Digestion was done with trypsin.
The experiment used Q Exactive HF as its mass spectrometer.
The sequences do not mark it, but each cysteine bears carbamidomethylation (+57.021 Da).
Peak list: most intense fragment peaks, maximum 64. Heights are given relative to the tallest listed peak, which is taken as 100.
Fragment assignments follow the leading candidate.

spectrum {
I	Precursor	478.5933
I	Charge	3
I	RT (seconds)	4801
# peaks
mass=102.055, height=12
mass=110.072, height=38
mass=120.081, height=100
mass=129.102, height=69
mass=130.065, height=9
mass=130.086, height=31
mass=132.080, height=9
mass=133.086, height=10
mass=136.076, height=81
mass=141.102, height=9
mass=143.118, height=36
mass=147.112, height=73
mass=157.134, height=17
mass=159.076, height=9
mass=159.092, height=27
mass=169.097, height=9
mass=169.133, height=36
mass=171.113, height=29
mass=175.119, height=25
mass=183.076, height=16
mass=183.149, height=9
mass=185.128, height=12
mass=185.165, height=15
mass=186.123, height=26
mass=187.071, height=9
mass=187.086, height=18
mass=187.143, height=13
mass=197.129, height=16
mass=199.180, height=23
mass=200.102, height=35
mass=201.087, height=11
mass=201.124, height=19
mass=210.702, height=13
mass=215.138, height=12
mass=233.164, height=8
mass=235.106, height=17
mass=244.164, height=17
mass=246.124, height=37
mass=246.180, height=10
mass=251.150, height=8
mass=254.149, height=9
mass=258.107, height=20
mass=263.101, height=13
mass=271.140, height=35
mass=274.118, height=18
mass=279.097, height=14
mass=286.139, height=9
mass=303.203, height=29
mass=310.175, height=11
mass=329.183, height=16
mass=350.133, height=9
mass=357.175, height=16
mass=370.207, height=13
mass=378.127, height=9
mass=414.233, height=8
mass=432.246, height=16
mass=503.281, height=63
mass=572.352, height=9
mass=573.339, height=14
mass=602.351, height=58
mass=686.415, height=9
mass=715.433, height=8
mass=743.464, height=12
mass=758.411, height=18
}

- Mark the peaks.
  {"y1 +K": 147.112, "y2 +V": 246.180, "y3 +G": 303.203, "y4 +E": 432.246, "y5 +A": 503.281, "y6 +V": 602.351, "y7 +L": 715.433, "b2 +AQ": 200.102, "b3 +A": 271.140, "b4 +V": 370.207, "y1-H2O": 129.102, "y1-NH3": 130.086, "y4-H2O": 414.233, "b2-NH3": 183.076, "AEG internal": 258.107, "EGV internal": 286.139, "YDA internal": 350.133, "VAEG internal": 357.175, "E immonium": 102.055, "Y immonium": 136.076}

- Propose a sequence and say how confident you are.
  AQAVYDALVAEGVK (confidence 0.99)

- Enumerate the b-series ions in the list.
  b2, b3 and b4.